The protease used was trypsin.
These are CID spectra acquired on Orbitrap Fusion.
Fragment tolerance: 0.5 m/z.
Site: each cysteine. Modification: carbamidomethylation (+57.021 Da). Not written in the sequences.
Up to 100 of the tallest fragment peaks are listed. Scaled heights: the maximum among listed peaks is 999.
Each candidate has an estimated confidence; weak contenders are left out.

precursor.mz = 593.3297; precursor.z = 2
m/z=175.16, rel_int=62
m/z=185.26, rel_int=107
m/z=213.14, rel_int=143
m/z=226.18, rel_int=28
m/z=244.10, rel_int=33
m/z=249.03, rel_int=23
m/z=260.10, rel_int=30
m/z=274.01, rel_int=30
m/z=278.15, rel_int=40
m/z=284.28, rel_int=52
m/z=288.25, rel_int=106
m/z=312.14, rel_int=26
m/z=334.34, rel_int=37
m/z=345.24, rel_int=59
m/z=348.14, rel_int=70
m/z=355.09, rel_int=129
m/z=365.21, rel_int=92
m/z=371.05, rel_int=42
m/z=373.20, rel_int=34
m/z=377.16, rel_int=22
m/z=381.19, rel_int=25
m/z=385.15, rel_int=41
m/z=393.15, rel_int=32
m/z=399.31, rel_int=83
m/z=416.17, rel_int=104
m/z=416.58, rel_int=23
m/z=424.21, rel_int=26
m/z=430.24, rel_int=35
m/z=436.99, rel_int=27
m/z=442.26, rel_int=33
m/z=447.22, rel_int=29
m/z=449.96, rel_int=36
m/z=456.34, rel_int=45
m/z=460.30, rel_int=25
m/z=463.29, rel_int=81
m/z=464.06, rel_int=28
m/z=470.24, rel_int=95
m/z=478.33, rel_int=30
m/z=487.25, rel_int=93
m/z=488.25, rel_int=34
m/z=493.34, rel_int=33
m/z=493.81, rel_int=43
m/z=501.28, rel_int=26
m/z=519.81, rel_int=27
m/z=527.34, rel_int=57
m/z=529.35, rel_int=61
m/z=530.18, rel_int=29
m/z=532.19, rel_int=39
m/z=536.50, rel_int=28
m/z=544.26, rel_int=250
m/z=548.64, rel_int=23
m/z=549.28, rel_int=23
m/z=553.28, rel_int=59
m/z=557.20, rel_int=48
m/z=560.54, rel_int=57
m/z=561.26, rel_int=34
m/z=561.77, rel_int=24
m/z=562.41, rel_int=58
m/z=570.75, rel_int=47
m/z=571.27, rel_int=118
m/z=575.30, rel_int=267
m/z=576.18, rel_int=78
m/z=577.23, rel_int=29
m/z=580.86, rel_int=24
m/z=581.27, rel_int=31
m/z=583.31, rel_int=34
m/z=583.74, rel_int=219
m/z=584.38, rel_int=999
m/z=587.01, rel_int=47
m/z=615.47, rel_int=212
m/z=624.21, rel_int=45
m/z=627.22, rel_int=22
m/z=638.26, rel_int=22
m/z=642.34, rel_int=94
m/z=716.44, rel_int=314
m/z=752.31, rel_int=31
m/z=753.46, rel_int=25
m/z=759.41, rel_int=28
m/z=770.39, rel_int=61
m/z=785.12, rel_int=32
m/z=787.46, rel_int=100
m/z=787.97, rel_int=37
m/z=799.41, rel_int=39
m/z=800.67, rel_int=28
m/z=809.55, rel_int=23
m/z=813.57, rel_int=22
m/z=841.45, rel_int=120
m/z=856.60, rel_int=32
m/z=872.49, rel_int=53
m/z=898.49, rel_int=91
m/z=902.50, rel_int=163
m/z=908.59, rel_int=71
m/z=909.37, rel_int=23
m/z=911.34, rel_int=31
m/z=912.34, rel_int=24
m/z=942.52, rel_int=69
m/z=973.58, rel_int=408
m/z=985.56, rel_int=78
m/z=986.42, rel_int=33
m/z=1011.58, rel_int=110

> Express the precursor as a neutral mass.
Result 1184.645 Da; calc: (m/z − 1.00728) × 2.

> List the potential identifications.
1. VLADATAQQLR 0.99

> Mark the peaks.
- 175.16: y1
- 185.26: a2
- 213.14: b2
- 284.28: b3
- 288.25: y2
- 381.19: b4-H2O
- 399.31: b4 or y3-NH3
- 416.17: y3
- 470.24: b5
- 487.25: y9^2
- 527.34: y4-NH3
- 544.26: y4
- 553.28: b6-H2O
- 571.27: b6
- 584.38: precursor-H2O^2
- 615.47: y5
- 642.34: b7
- 716.44: y6
- 770.39: b8
- 787.46: y7
- 898.49: b9
- 902.50: y8
- 973.58: y9
- 1011.58: b10

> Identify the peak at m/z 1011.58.
The annotation at m/z 1011.58 is b10, which stands for the first 10 residues (VLADATAQQL), charge 1+.

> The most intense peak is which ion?
m/z 584.38 is precursor-H2O^2: the whole peptide after loss of water.